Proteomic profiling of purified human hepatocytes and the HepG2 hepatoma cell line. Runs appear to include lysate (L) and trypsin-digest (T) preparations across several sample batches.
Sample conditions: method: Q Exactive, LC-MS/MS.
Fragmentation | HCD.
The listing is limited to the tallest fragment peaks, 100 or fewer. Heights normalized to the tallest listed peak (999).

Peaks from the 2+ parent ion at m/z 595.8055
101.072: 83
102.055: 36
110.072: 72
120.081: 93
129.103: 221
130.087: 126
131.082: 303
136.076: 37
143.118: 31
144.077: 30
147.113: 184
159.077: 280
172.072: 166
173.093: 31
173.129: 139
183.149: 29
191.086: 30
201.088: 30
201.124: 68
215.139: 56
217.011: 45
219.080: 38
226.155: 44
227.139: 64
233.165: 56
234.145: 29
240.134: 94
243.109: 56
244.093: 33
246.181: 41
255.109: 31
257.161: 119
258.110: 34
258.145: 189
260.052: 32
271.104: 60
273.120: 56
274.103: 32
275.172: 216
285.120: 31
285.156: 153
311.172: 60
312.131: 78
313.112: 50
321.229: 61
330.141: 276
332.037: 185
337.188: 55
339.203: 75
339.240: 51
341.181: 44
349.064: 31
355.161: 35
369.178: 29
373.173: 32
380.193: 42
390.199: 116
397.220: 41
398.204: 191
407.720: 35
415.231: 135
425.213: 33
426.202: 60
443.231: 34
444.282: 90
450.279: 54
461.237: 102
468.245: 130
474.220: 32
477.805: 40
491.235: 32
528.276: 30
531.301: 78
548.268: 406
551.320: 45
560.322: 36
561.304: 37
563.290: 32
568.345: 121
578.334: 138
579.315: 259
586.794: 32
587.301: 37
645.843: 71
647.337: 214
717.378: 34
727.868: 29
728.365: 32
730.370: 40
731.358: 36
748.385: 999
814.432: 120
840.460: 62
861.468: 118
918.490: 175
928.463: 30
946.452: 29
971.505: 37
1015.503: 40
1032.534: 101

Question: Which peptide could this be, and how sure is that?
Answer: SANGITVSADQK - 99%

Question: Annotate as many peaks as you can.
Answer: y(7) (748.385) | y(5) (548.268) | a(2) (131.082) | b(2) (159.077) | b(4) (330.141) | y(1)-H2O (129.103) | y(2) (275.172) | y(6) (647.337) | y(2)-NH3 (258.145) | y(1) (147.113) | y(9) (918.490) | int. NG (172.072) | int. NGI (285.156) | int. TV-CO (173.129) | y(1)-NH3 (130.087) | y(2)-H2O (257.161) | y(8) (861.468) | y(3) (390.199) | y(4) (461.237) | y(10) (1032.534) | Imm-Q (101.072) | b(4)-H2O (312.131) | int. TV (201.124) | b(5)-NH3 (426.202) | b(3) (273.120) | int. ANG (243.109) | int. IT (215.139) | b(4)-NH3 (313.112) | y(10)-NH3 (1015.503) | b(8) (730.370) | precursor-H2O^2+ isotope (587.301) | y(7)-NH3 (731.358) | b(5)-H2O (425.213) | int. DQ (244.093) | y(3)-NH3 (373.173) | int. SAD (274.103) | precursor-H2O^2+ (586.794) | b(3)-H2O (255.109) | int. NG-CO (144.077)

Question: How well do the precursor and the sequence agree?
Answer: Expected m/z 595.8042; deviation +2.2 ppm.